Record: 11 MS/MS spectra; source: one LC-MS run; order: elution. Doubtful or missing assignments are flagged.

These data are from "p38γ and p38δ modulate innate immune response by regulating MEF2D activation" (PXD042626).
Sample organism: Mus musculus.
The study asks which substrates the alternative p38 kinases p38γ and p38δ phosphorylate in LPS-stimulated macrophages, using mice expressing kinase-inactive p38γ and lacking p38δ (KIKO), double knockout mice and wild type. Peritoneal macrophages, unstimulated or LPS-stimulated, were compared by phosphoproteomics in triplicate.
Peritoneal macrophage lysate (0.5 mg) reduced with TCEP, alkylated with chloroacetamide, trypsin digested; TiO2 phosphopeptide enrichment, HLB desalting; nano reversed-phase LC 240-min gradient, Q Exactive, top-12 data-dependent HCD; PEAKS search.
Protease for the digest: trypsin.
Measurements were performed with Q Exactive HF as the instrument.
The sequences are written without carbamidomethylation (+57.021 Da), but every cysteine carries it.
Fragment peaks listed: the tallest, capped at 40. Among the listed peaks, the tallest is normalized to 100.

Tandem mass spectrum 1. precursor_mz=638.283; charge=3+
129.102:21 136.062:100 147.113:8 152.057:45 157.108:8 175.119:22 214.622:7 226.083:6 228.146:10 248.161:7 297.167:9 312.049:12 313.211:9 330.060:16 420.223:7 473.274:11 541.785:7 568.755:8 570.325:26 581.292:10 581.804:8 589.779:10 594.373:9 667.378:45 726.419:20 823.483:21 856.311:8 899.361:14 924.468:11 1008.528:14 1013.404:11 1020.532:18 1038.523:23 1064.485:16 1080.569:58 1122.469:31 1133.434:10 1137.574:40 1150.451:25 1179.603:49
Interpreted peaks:
- 667.378: y6
- 570.325: y5
- 129.102: y1-H2O
- 473.274: y4
- 313.211: b2
- 147.113: y1
- 157.108: b2(2+)
- 248.161: y2
Putative peptide: RRNGS[+79.9663]DDNNHPPPQTK (60%)

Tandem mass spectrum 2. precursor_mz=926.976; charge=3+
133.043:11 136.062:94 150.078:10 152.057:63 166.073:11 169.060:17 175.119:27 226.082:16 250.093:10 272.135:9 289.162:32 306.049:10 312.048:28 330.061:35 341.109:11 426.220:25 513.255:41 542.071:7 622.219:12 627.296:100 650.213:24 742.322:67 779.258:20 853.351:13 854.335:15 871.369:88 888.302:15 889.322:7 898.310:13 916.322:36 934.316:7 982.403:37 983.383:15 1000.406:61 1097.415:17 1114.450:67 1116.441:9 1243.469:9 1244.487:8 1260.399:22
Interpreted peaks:
- 175.119: y1
- 133.043: imm C(cam)
- 889.322: y6
Putative peptide: GDDIAHHCCCCPCCSCCHCPR (50%)

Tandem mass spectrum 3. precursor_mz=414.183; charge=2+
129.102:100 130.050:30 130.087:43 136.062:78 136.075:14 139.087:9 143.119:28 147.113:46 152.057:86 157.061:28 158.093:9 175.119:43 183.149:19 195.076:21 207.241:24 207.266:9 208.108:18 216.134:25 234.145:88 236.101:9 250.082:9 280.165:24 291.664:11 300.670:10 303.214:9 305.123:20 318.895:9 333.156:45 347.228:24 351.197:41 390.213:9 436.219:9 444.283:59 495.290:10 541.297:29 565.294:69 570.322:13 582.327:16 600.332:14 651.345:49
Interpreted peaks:
- 129.102: y1-H2O
- 234.145: y2
- 444.283: y4
- 147.113: y1
- 130.087: y1-NH3
- 130.050: b1
- 216.134: y2-H2O
- 347.228: y3
- 600.332: y6-H3PO4
- 300.670: y6-H3PO4(2+)
Putative peptide: [+42.0106]-SSS[+79.9663]PLSK (80%) / [+42.0106]-SS[+79.9663]SPLSK (10%)
The doubt is over which residue is modified.

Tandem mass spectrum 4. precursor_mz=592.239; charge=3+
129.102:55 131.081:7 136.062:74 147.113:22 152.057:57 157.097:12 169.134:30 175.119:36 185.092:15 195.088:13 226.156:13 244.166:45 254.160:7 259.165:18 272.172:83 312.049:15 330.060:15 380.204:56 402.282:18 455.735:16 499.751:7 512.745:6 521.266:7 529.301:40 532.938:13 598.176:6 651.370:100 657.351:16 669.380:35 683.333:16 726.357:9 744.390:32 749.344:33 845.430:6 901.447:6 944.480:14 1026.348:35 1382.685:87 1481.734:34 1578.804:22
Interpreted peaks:
- 651.370: y6-H3PO4
- 272.172: y2
- 175.119: y1
- 1026.348: b9
- 749.344: y6
- 195.088: b2
- 254.160: y2-H2O
Putative peptide: HGSFHDDDDPRGS[+79.9663]PR (40%)

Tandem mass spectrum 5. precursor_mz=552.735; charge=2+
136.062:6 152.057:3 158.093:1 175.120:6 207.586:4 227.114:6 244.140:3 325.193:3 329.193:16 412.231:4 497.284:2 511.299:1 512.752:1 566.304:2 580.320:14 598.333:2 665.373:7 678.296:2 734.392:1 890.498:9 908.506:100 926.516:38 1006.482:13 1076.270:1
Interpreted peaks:
- 329.193: y3
- 175.120: y1
- 227.114: b2-NH3
- 412.231: b4-H3PO4
- 244.140: b2
- 325.193: b3-H2O
- 497.284: y5-H3PO4
- 678.296: b6-H3PO4
- 511.299: b5-H3PO4
- 158.093: y1-NH3
Putative peptide: SRVS[+79.9663]VS[+79.9663]PGR (95%)

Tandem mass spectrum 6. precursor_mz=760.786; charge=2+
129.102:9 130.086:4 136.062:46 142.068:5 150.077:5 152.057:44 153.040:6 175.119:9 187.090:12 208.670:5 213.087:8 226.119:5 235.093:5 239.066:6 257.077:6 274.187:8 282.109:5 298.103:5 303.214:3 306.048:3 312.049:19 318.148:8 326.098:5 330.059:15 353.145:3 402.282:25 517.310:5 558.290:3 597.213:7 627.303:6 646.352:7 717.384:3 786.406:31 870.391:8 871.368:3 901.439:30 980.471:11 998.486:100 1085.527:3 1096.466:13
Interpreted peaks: no assignments
Putative peptide: unknown

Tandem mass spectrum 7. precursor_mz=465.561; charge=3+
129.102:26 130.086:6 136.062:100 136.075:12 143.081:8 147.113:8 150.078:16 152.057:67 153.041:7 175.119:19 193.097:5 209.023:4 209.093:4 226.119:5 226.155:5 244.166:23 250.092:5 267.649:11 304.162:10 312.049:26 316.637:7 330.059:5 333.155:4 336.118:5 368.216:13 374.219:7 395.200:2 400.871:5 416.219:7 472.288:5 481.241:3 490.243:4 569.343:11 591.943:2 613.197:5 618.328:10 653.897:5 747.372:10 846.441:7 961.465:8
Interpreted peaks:
- 175.119: y1
- 304.162: y2
- 143.081: b2
Putative peptide: AAAAARARAGS[+79.9663]GER (40%)

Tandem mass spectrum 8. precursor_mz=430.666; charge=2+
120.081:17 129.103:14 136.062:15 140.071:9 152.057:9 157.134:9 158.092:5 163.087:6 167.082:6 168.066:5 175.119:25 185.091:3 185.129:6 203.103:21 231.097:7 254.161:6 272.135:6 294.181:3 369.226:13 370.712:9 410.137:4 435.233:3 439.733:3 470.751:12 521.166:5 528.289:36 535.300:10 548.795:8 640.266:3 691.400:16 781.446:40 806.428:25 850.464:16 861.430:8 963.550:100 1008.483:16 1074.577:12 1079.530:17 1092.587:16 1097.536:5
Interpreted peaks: no assignments
Putative peptide: unassigned

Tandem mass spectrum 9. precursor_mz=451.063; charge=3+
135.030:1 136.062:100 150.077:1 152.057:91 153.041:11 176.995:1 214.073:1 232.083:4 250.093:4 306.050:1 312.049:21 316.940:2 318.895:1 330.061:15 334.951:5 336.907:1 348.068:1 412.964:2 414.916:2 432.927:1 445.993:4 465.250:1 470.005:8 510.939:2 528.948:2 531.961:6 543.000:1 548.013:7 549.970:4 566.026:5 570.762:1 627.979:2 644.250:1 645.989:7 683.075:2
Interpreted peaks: no assignments
Putative peptide: no peptide assigned

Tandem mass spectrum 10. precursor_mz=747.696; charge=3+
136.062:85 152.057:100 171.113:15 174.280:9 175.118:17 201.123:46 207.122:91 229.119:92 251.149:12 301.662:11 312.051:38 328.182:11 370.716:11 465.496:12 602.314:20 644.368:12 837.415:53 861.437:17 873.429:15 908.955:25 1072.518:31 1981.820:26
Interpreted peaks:
- 229.119: b2
- 837.415: y15-H3PO4(2+)
- 201.123: a2
- 1072.518: y9
- 175.118: y1
- 644.368: y5
- 328.182: b3
Putative peptide: VEVAAPAHRGT[+79.9663]PDTDLEVQR (90%)

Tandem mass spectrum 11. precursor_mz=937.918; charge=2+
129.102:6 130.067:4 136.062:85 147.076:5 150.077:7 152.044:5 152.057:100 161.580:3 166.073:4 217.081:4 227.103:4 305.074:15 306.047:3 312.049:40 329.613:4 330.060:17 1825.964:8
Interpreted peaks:
- 147.076: y1
Putative peptide: KPCPYEQALGGDGPEEQ (50%)